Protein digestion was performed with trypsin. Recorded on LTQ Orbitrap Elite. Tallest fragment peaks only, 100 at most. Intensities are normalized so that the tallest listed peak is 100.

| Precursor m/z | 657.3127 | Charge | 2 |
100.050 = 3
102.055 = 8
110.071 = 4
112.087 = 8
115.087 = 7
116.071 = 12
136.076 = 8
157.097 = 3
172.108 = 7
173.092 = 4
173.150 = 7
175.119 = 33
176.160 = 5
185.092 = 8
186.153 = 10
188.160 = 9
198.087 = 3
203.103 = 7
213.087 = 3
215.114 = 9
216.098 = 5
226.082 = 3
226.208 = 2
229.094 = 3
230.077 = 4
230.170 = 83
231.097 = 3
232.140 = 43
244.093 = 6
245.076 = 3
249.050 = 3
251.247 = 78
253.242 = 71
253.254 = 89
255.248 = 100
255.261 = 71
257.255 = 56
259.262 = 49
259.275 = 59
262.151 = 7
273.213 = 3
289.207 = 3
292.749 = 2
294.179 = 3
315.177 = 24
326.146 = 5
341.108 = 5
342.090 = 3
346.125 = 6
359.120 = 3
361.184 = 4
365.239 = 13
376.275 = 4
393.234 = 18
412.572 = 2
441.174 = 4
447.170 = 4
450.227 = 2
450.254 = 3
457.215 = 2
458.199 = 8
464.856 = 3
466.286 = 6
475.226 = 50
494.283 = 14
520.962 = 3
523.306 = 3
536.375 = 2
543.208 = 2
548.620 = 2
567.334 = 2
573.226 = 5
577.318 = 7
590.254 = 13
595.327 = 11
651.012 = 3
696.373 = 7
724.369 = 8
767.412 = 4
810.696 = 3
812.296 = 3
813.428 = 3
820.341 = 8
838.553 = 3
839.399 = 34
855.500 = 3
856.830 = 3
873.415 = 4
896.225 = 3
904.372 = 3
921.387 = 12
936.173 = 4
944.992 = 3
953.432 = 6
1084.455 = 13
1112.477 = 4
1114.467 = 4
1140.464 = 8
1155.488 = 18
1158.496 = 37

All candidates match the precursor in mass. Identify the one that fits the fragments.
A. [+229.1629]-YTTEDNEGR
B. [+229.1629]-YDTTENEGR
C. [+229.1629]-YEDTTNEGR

(A)
The b and y ions that match come to 13 for A, 8 for B and 8 for C.

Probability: 0.99
Ion assignments: 175.119 y1 +R; 232.140 y2 +G; 361.184 y3 +E; 475.226 y4 +N; 590.254 y5 +D; 820.341 y7 +TE; 921.387 y8 +T; 393.234 b1 +[+229.1629]-Y; 494.283 b2 +T; 595.327 b3 +T; 724.369 b4 +E; 839.399 b5 +D; 953.432 b6 +N; 215.114 y2-NH3; 457.215 y4-H2O; 458.199 y4-NH3; 573.226 y5-NH3; 904.372 y8-NH3; 577.318 b3-H2O; 365.239 a1; 466.286 a2; 567.334 a3; 696.373 a4; 341.108 int. EDN-H2O; 346.125 int. TED; 359.120 int. EDN; 447.170 int. TTED; 102.055 imm E; 112.087 imm R-NH3; 136.076 imm Y; 230.170 cleaved tag